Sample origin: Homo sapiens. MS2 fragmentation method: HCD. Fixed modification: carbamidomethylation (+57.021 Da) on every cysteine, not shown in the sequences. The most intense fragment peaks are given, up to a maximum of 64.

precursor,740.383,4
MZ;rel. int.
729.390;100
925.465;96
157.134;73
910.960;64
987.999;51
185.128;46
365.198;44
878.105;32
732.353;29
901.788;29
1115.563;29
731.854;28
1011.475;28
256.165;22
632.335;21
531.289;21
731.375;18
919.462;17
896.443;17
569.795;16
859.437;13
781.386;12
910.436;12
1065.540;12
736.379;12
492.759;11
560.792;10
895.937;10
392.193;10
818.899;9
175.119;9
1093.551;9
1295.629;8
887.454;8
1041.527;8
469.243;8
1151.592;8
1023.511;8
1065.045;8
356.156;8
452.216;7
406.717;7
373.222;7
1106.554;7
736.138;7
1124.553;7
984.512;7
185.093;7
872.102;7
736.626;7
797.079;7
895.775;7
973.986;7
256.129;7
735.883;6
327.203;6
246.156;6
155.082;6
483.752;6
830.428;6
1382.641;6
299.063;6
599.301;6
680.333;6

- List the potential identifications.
  ALAAGADSPKTEEARPSPAPGPGTPTGTPTR 0.99

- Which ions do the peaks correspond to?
  155.082  int PG
157.134  a2
175.119  y1
185.093  int SP
185.128  b2
256.129  int SPA
256.165  b3
327.203  b4
365.198  y7++
373.222  y3
406.717  y8-H2O++
483.752  b11-NH3++
492.759  y10++
531.289  y5
560.792  y12-H2O++
569.795  y12++
632.335  y6
729.390  y7
735.883  p-H2O++++
736.138  p-H2O++++ isotope
797.079  y24+++
830.428  y8
878.105  y27+++
887.454  y9
901.788  y28+++
910.960  b19++
925.465  y29+++
984.512  y10
987.999  b21++
1023.511  y11-H2O
1041.527  y11
1065.045  b23++
1065.540  b23++ isotope
1106.554  b24-H2O++
1115.563  b24++
1151.592  y23++

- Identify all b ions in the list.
  b2, b3, b4, b19, b21, b23 and b24.

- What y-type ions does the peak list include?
  y1, y3, y5, y6, y7, y8, y9, y10, y11, y12, y23, y24, y27, y28 and y29.

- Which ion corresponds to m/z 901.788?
  That peak, m/z 901.788, is y28+++: the last 28 residues (AGADSPKTEEARPSPAPGPGTPTGTPTR), charge 3+.

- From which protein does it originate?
  TBC1 domain family member 10B (TBC1D10B, Q4KMP7), residues 125 to 155.